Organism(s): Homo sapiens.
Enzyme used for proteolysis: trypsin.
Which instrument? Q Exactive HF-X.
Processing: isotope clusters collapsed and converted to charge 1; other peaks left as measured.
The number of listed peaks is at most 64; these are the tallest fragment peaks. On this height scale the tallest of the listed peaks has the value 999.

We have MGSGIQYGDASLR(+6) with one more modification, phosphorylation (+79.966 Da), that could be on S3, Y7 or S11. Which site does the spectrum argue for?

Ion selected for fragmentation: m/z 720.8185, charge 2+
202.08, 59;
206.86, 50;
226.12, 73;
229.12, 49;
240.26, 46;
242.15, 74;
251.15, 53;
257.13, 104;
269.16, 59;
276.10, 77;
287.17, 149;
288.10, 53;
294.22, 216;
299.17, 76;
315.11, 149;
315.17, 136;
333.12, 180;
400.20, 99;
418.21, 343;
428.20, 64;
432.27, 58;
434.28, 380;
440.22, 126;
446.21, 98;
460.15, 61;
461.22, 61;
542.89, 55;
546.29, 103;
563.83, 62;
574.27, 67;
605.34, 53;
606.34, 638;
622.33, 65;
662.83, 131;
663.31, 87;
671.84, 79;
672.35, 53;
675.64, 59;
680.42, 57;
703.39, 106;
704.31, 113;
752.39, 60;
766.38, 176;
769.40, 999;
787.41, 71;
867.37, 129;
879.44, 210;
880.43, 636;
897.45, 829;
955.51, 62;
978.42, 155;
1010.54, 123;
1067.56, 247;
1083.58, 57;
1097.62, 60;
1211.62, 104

The site that agrees with y3 at 461.22 and y6 at 704.31 is S11 and not Y7. With the modification on S11 there is a fit to b4 at 333.12, y6 at 704.31 and y7 at 867.37; with it on S3 there is not. The modification is placed on S11, which gives MGSGIQYGDAS(ph)LR(+6).

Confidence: very high
Annotated peaks:
294.22  y2
461.22  y3
704.31  y6
867.37  y7
276.10  b3
333.12  b4
446.21  b5
574.27  b6
434.28  y4-H3PO4
606.34  y6-H3PO4
769.40  y7-H3PO4
897.45  y8-H3PO4
978.42  y8-NH3
1010.54  y9-H3PO4
1067.56  y10-H3PO4
1211.62  y12-H3PO4
315.11  b4-H2O
428.20  b5-H2O
418.21  a5
671.84  precursor-H3PO4++
202.08  int(GSG)
242.15  int(IQ)
299.17  int(GIQ)
315.17  int(GSGI)